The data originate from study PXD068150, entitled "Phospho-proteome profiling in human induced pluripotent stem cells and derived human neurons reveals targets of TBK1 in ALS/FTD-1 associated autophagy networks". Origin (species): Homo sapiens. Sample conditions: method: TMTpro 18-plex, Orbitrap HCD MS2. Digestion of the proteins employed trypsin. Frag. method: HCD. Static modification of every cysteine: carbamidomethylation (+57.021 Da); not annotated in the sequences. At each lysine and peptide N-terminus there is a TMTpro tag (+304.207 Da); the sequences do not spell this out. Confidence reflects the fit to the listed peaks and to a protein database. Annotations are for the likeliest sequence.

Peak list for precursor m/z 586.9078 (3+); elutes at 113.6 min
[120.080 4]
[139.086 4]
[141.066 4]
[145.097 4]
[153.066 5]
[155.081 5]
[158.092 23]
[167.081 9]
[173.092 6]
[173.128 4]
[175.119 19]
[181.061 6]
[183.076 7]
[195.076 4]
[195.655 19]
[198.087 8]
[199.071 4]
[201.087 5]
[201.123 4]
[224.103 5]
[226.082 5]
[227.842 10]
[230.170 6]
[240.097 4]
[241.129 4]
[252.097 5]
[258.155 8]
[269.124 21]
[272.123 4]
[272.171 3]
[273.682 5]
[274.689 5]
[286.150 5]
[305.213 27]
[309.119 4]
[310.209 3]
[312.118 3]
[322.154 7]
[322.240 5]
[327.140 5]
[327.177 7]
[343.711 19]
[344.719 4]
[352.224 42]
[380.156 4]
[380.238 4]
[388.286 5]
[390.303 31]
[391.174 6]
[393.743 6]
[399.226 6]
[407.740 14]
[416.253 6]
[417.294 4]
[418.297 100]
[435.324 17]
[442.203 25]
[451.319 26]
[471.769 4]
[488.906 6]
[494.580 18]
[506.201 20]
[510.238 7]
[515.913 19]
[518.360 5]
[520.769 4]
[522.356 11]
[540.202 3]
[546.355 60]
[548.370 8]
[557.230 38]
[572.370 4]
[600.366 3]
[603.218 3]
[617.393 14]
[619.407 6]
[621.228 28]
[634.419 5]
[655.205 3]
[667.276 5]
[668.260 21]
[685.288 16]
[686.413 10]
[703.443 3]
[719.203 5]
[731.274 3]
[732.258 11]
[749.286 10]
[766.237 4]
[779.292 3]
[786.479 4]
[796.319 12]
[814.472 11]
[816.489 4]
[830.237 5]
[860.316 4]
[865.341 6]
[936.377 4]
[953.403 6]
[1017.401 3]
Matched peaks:
y1: 175.119
y2: 322.154
y5: 719.203
b1: 418.297
b2: 546.355
b3: 617.393
y1-NH3: 158.092
y2-CH4SO: 258.155
y2-NH3 2+: 153.066
y3-H3PO4: 391.174
y4-H3PO4: 506.201
y5-H3PO4: 621.228
y5-CH4SO: 655.205
y6-H3PO4: 749.286
y6-NH3: 830.237
b3-NH3: 600.366
b4-H3PO4: 686.413
b5-H3PO4: 814.472
a1: 390.303
a2: 518.360
cleaved tag: 305.213
Possible peptides:
#1 IQAS[Phospho]QQDDS[Phospho]M[Oxidation]R - 99%
Formula: C57[13C]7H110N18[15N]2O31P2S | Backbone bonds with an ion: 6 of 10 | From protein: Lipolysis-stimulated lipoprotein receptor (LSR, Q86X29) | Precursor neutral mass: 1757.702 Da | Residues whose order the peaks leave open: S4-Q6, D7-S9